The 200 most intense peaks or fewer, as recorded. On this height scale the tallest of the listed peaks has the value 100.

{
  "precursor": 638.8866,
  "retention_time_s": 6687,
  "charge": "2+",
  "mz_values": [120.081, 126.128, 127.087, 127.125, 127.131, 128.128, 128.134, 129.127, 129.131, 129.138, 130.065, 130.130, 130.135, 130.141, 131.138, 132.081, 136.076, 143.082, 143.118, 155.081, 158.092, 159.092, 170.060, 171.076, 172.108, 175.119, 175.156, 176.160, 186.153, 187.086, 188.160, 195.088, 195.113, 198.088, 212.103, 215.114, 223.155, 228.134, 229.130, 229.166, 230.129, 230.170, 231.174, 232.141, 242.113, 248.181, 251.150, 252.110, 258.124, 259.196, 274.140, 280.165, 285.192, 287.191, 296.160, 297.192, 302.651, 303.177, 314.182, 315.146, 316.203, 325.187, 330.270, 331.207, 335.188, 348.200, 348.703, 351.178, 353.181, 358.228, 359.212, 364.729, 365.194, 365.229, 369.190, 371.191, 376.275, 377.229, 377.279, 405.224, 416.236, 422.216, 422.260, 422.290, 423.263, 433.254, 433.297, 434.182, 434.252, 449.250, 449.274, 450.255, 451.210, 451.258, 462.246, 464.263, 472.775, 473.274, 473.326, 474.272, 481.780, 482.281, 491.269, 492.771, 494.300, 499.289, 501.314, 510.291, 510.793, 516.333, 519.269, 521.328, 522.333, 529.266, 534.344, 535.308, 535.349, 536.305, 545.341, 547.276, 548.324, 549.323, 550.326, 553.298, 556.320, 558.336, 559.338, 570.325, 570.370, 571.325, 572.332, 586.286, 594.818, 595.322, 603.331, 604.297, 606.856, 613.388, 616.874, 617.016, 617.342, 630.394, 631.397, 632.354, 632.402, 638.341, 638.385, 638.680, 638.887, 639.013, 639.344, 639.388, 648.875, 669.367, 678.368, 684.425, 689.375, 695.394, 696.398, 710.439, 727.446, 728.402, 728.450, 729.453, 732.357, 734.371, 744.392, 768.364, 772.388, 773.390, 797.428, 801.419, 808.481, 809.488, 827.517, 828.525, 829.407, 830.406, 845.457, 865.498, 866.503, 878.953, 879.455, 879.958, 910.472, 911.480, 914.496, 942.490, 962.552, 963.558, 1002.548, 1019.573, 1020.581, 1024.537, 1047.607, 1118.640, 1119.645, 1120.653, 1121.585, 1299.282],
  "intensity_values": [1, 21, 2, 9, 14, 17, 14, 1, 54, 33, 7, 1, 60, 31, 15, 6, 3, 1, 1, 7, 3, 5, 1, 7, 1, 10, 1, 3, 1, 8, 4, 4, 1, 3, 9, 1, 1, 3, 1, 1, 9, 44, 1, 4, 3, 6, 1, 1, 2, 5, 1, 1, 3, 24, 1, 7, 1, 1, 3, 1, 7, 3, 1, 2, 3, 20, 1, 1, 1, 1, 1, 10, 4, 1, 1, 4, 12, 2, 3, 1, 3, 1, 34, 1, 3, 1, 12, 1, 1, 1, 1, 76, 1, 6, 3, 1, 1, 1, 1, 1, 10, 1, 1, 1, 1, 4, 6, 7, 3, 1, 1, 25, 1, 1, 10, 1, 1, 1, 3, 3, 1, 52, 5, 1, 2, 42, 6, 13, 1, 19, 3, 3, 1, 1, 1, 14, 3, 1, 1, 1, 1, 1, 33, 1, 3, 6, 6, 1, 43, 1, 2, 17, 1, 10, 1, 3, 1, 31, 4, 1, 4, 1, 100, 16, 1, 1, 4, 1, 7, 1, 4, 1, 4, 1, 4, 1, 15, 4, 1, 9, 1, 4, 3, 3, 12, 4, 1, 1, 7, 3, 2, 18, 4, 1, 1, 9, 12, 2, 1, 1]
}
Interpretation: [TMT6plex]-GYVPPTGK[TMT6plex] 0.99
Modified residues: a TMT 6/10/11-plex tag on the N-terminus and a TMT 6/10/11-plex tag on K8
Intensity explained: 59%
Bonds covered: 7 of 7
Protein match: Galectin-4 (LGALS4, P56470)
Labelled peaks:
ion	m/z
y1	376.275
y2	433.297
y3	534.344
y4	631.397
y4²⁺	316.203
y5	728.450
y5²⁺	364.729
y6	827.517
b1	287.191
b2	450.255
b3	549.323
y3-H2O	516.333
y4-H2O	613.388
y5-H2O	710.439
a1	259.196
a2	422.260
a3	521.328
prec²⁺	638.887
int. PP	195.113
int. PPT	296.160
int. PPTG	353.181
imm. Y	136.076
intact tag	230.170
tag reporter	126.128
tag reporter	127.125
tag reporter	127.131
tag reporter	128.128
tag reporter	128.134
tag reporter	129.127
tag reporter	129.131
tag reporter	129.138
tag reporter	130.130
tag reporter	130.135
tag reporter	130.141
tag reporter	131.138
intact tag+i	231.174
y5²⁺+i	365.229
y1+i	377.279
a2+i	423.263
b2+i	451.258
a3+i	522.333
y3+i	535.349
b3+i	550.326
y4+i	632.402
prec²⁺+i	639.388
y5+i	729.453
y6+i	828.525

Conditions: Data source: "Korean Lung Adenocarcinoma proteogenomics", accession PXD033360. The sample comes from Homo sapiens. Recorded for this sample: material: lung tissue; clinical group: never-smoker lung adenocarcinoma without EGFR or ALK alteration; extract: tryptic peptides, high-pH reversed-phase fraction, global proteome; fraction: 11. Protein digestion was performed with trypsin. The instrument was Q Exactive, and the fragmentation method was HCD.